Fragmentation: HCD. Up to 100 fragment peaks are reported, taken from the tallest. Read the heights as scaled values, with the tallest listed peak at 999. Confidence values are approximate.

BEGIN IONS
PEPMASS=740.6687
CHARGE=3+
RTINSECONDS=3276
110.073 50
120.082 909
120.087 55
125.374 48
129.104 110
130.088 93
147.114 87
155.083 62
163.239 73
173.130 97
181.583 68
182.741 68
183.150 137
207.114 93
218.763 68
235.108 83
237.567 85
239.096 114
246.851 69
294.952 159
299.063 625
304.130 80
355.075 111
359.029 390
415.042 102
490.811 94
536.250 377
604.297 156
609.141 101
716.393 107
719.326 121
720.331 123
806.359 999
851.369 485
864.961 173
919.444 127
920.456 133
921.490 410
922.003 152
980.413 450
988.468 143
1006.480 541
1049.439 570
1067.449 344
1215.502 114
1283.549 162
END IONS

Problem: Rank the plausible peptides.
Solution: [-17.0265]-QISHSWEESFSLSDNDVEK
Match probability: 0.99

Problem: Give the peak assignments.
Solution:
110.073  immonium H
120.082  immonium F
129.104  y1-H2O+
130.088  y1-NH3+
147.114  y1+
207.114  b2-H2O+
235.108  int. SF
536.250  b5+
604.297  y5+
719.326  y6+
806.359  y7+
851.369  b7+
919.444  y8+
980.413  b8+
988.468  y9-H2O+
1006.480  y9+
1049.439  b9-H2O+
1067.449  b9+
1283.549  b11-H2O+